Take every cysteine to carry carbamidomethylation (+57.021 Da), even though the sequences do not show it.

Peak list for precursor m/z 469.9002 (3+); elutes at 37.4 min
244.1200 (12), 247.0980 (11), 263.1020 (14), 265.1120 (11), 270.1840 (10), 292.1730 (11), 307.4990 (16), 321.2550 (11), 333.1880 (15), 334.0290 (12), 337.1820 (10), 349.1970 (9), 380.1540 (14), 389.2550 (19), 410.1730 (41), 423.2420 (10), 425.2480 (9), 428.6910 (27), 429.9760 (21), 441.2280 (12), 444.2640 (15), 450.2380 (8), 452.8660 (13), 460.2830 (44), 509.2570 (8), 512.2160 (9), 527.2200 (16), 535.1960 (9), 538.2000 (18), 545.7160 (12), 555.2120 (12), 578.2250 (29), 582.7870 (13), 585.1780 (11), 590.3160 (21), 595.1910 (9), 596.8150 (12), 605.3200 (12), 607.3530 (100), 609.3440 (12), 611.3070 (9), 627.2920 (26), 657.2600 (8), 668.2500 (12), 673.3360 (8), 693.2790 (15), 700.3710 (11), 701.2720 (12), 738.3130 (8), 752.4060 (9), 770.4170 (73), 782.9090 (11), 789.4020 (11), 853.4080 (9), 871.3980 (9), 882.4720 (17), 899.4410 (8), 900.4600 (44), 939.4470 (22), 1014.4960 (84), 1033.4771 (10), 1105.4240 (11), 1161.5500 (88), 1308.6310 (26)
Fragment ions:
389.2550,y3
460.2830,y4
607.3530,y5
770.4170,y6
450.2380,y7 2+
1014.4960,y8
1161.5500,y9
1308.6310,y10
441.2280,y7-H2O 2+
410.1730,internal FFD
555.2120,internal FDEY
Possible sequences:
1) VFFDEYFANKK 99%
Mods: none; Monoisotopic mass: 1406.6871 Da; Error: -5.9 ppm; Bond coverage: 8 of 10; Organism: Flavobacterium johnsoniae

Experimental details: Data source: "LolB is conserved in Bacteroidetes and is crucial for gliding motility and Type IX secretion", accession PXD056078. Origin (species): Flavobacterium johnsoniae. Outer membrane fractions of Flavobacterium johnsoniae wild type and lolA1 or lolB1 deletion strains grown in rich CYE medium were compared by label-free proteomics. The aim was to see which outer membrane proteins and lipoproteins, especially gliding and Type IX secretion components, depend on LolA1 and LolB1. enzyme=trypsin. Instrument | timsTOF Pro.